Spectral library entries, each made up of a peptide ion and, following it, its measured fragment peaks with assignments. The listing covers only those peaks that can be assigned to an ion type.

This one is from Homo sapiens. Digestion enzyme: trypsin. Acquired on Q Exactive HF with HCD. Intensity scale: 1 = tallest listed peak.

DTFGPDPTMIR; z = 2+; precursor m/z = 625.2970
120.081: 1.00 (imm. F)
155.081: 0.05 (internal GP)
175.119: 0.08 (y1)
185.092: 0.10 (internal PD-28)
189.087: 0.14 (a2)
199.071: 0.09 (b2-18)
213.087: 0.17 (internal PD)
217.082: 0.13 (b2)
270.108: 0.07 (internal GPD)
346.141: 0.11 (b3-18)
617.344: 0.85 (y5)
732.370: 0.10 (y6)
829.425: 0.22 (y7)
886.445: 0.36 (y8)
How sure: almost certain

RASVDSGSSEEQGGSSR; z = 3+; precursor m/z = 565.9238
175.119: 0.10 (y1)
189.087: 0.08 (internal SE-28)
199.071: 0.12 (internal SE-18)
217.082: 0.11 (internal SE)
262.151: 0.13 (y2)
349.181: 0.07 (y3)
406.204: 0.17 (y4)
414.245: 0.08 (b4)
463.226: 1.00 (y5)
529.274: 0.42 (b5)
574.257: 0.19 (y6-17)
591.284: 0.43 (y6)
598.292: 0.07 (b6-18)
616.302: 0.13 (b6)
673.326: 0.30 (b7)
720.328: 0.34 (y7)
732.365: 0.10 (a8)
742.345: 0.15 (b8-18)
760.356: 0.20 (b8)
819.395: 0.10 (a9)
829.381: 0.15 (b9-18)
831.363: 0.08 (y8-18)
847.391: 0.18 (b9)
849.367: 0.11 (y8)
936.408: 0.06 (y9)
948.435: 0.06 (a10)
976.434: 0.24 (b10)
How sure: almost certain